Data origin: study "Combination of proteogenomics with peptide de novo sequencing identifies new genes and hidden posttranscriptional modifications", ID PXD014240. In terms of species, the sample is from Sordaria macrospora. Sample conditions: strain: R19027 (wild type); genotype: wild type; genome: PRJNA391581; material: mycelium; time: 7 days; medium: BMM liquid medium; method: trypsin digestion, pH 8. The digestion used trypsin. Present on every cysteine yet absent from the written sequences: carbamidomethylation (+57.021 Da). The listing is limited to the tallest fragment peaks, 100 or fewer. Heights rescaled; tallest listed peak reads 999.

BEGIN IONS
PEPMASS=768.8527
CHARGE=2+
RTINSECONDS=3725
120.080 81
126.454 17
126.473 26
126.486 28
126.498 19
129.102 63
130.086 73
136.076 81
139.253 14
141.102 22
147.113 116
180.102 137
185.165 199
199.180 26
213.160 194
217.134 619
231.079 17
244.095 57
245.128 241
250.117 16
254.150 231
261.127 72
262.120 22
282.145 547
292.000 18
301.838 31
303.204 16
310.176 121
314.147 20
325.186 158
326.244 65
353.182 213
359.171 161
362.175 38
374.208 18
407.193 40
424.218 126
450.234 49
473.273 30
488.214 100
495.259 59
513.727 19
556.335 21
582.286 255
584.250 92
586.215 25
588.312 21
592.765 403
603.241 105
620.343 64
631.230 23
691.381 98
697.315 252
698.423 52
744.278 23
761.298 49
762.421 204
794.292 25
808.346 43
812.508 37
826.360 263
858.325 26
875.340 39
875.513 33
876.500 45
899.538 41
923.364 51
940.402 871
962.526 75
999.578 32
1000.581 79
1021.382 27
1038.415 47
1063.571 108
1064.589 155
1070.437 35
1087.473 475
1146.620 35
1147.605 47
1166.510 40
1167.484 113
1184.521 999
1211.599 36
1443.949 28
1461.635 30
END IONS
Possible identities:
- [-17.0265]-QGLAPFNEDSANYK: confident, 99%
PTMs: cyclisation to pyroglutamate on the N-terminus | Molecular formula: C68H97N17O24 | Source protein: Rhamnogalacturonase A/B/Epimerase-like pectate lyase domain-containing protein (SMACR_09511, A0A8S8ZC93) | Organism: Sordaria macrospora | Order not shown by the fragments: Q1-L3
Assignments:
| m/z | ion |
|---|---|
| 120.080 | Imm-F |
| 129.102 | y1-H2O |
| 130.086 | y1-NH3 |
| 136.076 | Imm-Y |
| 147.113 | y1 |
| 217.134 | int(PF-CO) |
| 244.095 | int(NE) |
| 245.128 | int(PF) |
| 254.150 | a3 |
| 262.120 | int(FN) |
| 282.145 | b3 |
| 310.176 | y2 |
| 325.186 | a4 |
| 353.182 | b4 |
| 359.171 | int(PFN) |
| 407.193 | y3-NH3 |
| 424.218 | y3 |
| 450.234 | b5 |
| 488.214 | int(PFNE) |
| 495.259 | y4 |
| 582.286 | y5 |
| 584.250 | y10-NH3 2+ |
| 592.765 | y10 2+ |
| 603.241 | int(PFNED) |
| 697.315 | y6 |
| 808.346 | y7-H2O |
| 826.360 | y7 |
| 923.364 | y8-NH3 |
| 940.402 | y8 |
| 1070.437 | y9-NH3 |
| 1087.473 | y9 |
| 1166.510 | y10-H2O |
| 1167.484 | y10-NH3 |
| 1184.521 | y10 |
Further peaks fit a co-eluting peptide: VILM[+15.9949]TSIAAGLM[+15.9949]GVK, 2+, precursor 768.43. Ions: b2 213.160, y3 303.204, b3 326.244, y6 620.343, y7 691.381, y8 762.421